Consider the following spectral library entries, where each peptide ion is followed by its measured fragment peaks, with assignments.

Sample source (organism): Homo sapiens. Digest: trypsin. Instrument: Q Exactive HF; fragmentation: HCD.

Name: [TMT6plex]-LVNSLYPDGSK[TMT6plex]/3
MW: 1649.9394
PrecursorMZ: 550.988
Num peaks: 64
110.0716 11
119.0494 12
120.0810 5
136.0757 100 Y immonium
141.1022 2
167.0815 2
173.1285 2
173.1497 6
175.1190 2
176.1660 2
184.0718 2
185.0921 15 internal PD-CO
185.1274 3
186.1529 4
213.0869 13 internal PD
230.1701 47 tag ion
230.1765 13
248.1807 7
270.1081 3 internal PDG
304.3669 2
313.1969 4
315.2585 12 a1
343.2535 33 b1
357.7025 2 y5-H2O++
366.2100 2
366.7083 5 y5++
376.2753 20 y1
384.2960 2
414.3275 6 a2
442.3223 27 b2
459.3504 2
463.3078 10 y2
502.3198 2 y3-H2O
503.2726 2
520.3295 67 y3
528.3714 3 a3
529.3246 4
556.3661 47 b3
559.3118 2
573.3377 4
578.2903 2
581.3971 2
613.3870 3
615.4034 35 a4
617.3461 8 y4-H2O
625.3874 29 b4-H2O
629.3459 3
630.3520 3
635.3566 51 y4
643.3982 90 b4
645.3403 2
700.3847 2
701.3870 6
710.4782 4
714.3986 3 y5-H2O
726.4720 2
728.4871 22 a5
732.4094 34 y5
738.4717 8 b5-H2O
743.4494 2
756.4819 23 b5
891.5508 4 a6
919.5464 2 b6
943.5223 4
Confidence: almost certain, 99%